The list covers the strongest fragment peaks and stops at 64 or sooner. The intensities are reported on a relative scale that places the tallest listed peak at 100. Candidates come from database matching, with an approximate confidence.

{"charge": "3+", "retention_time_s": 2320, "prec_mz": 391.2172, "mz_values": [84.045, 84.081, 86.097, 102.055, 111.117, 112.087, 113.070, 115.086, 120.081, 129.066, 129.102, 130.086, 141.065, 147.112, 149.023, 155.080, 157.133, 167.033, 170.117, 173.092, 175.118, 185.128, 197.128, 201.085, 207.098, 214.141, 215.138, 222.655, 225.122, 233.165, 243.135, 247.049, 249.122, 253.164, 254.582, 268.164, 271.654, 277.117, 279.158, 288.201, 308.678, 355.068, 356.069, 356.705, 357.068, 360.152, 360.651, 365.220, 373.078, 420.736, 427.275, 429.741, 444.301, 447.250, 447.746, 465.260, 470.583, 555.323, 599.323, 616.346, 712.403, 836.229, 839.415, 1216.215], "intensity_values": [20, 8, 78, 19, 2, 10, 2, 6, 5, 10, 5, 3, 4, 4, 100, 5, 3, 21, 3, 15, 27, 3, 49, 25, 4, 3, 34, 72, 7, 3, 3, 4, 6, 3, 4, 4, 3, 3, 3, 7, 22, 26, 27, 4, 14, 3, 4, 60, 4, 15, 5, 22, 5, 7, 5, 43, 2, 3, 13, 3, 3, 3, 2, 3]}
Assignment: ELAEIGDLRR
Confidence: 99%
Also possible: n/a
Modifications: none
Chemical formula: C49H86N16O17
Mass error: -5.0 ppm
Explained intensity: 58%
Species: Nitrospira moscoviensis
Measured neutral mass: 1170.630 Da
Fragment assignments: 84.045 -> imm E-18, 86.097 -> imm L/I, 102.055 -> a1, 112.087 -> imm R-17, 157.133 -> internal-LA-28, 173.092 -> internal-AE-28, 175.118 -> y1, 185.128 -> internal-LA, 201.085 -> internal-AE, 214.141 -> y3-17(2+), 215.138 -> a2, 222.655 -> y3(2+), 225.122 -> b2-18, 243.135 -> b2, 271.654 -> y4-17(2+), 308.678 -> y5(2+), 356.705 -> y6-17(2+), 365.220 -> y6(2+), 420.736 -> y7-18(2+), 427.275 -> y3-17, 429.741 -> y7(2+), 444.301 -> y3, 465.260 -> y8(2+), 599.323 -> y5-17, 616.346 -> y5, 712.403 -> y6-17

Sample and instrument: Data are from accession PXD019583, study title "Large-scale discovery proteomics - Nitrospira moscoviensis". The sample material stems from Nitrospira moscoviensis. Conditions of this sample: run type: fraction series; strain: M-1; genome: NZ_CP011801.1; material: cells; medium: NOB mineral salts medium with nitrite; setting: membrane bioreactor, steady state; extract: soluble protein fraction, high pH reversed-phase fractionated; fraction: high pH fraction 2. Proteolysis: trypsin. The mass spectrometer used for acquisition was Q Exactive.